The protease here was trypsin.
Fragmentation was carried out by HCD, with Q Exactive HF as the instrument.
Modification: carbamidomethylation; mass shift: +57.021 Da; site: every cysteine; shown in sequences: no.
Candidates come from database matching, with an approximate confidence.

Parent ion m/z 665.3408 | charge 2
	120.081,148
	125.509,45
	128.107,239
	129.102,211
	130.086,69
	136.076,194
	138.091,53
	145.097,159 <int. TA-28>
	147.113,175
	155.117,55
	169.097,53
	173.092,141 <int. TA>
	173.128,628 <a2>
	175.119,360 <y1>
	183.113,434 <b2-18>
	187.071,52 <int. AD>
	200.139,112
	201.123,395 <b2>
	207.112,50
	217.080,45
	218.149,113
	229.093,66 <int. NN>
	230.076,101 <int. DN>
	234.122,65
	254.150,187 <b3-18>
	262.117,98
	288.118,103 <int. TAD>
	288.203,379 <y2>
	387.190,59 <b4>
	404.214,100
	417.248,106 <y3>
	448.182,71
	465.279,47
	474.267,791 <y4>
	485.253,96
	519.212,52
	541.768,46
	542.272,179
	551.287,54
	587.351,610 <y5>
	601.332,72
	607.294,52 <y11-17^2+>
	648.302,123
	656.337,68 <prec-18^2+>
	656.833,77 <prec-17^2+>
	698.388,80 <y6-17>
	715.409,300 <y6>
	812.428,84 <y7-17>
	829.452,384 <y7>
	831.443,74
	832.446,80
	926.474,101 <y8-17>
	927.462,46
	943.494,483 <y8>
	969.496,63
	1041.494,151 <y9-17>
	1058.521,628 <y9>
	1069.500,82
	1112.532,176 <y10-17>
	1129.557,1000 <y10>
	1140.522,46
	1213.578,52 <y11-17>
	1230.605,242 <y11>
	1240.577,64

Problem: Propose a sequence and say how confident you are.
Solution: VTADNNQLGELR - near certain, 99%